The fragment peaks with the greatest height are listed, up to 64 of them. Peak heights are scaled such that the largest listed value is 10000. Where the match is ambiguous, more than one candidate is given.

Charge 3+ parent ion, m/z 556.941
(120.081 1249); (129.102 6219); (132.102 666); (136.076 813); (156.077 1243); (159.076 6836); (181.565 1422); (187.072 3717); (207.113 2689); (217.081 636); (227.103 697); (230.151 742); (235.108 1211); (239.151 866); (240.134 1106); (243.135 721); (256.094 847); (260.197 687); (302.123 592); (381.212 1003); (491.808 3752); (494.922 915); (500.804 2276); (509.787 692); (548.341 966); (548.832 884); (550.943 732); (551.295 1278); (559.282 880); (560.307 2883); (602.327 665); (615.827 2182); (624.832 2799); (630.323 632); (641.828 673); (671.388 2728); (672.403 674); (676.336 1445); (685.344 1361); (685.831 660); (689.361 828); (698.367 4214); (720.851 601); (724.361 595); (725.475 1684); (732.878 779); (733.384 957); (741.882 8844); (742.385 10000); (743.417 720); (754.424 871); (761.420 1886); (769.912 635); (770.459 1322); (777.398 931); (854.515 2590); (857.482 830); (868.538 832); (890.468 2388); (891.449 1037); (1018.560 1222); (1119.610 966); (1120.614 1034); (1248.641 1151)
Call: DASFETKESRKEEL (prob. 0.99)
Monoisotopic mass: 1667.8002 Da
Intensity explained: 61%
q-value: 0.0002
From protein: Destrin (DSTN, P60981)
Taxon: Homo sapiens
Peak labels: y1 132.102, y6 761.420, y6 2+ 381.212, y7 890.468, y8 1018.560, y8 2+ 509.787, y9 1119.610, y9 2+ 560.307, y10 1248.641, y10 2+ 624.832, y11 2+ 698.367, y12 2+ 741.882, y12 3+ 494.922, y13 2+ 777.398, b2 187.072, y2-H2O 243.135, y6-H2O 743.417, y9-H2O 2+ 551.295, y10-H2O 2+ 615.827, y11-H2O 2+ 689.361, y12-H2O 2+ 732.878, b3-H2O 256.094, a2 159.076, p-H2O 3+ 550.943, SF-CO internal 207.113, TK internal 230.151, SF internal 235.108, imm F 120.081, y12-H2O 2+ 13C 733.384, y12 2+ 13C 742.385, y9 13C 1120.614

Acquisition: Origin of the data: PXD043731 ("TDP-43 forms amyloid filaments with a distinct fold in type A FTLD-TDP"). Sampled organism(s): Homo sapiens. Sarkosyl-insoluble, pronase-treated TDP-43 filaments dissolved in HFIP, reduced, alkylated, chymotrypsin-digested, STAGE-tip fractionated; nanoLC C18 (HSS T3) on Orbitrap Eclipse, DDA HCD MS2. Proteolysis: chymotrypsin. For these measurements the instrument was Orbitrap Eclipse and fragmentation was done by HCD.